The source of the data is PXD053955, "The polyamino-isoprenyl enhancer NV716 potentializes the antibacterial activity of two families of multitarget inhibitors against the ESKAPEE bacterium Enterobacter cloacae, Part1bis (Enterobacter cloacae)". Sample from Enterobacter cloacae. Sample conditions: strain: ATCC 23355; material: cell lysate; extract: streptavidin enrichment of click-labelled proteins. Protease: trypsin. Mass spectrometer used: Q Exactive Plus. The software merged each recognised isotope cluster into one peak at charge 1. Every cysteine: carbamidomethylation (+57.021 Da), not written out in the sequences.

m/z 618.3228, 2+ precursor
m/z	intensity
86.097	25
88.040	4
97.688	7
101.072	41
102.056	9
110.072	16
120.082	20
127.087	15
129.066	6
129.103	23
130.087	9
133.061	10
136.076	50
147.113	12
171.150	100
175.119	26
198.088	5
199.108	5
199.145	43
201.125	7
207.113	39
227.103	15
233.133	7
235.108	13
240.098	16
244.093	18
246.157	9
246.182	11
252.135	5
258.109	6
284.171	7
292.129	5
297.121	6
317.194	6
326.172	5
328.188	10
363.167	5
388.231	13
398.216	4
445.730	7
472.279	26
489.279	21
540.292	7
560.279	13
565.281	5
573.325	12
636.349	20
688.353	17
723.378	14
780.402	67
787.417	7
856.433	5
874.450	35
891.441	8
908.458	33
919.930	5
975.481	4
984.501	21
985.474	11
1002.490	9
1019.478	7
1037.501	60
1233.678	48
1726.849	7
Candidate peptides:
1. VVEQGSFTAAAR (confidence 99%)
Chemical formula: C53H86N16O18
Calculated monoisotopic mass: 1234.6306 Da
Bonds covered: 10 of 11
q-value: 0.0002
Measured neutral mass: 1234.631 Da
Residues whose order the peaks leave open: none
Peak annotations:
175.119,y(1)
246.157,y(2)
317.194,y(3)
388.231,y(4)
489.279,y(5)
636.349,y(6)
723.378,y(7)
780.402,y(8)
908.458,y(9)
1037.501,y(10)
199.145,b(2)
328.188,b(3)
891.441,y(9)-NH3
445.730,y(9)-H2O++
560.279,y(11)-NH3++
171.150,a(2)
207.113,int SF-CO
235.108,int SF
240.098,int EQ-H2O
258.109,int EQ
292.129,int GSF
101.072,immonium Q
102.056,immonium E
120.082,immonium F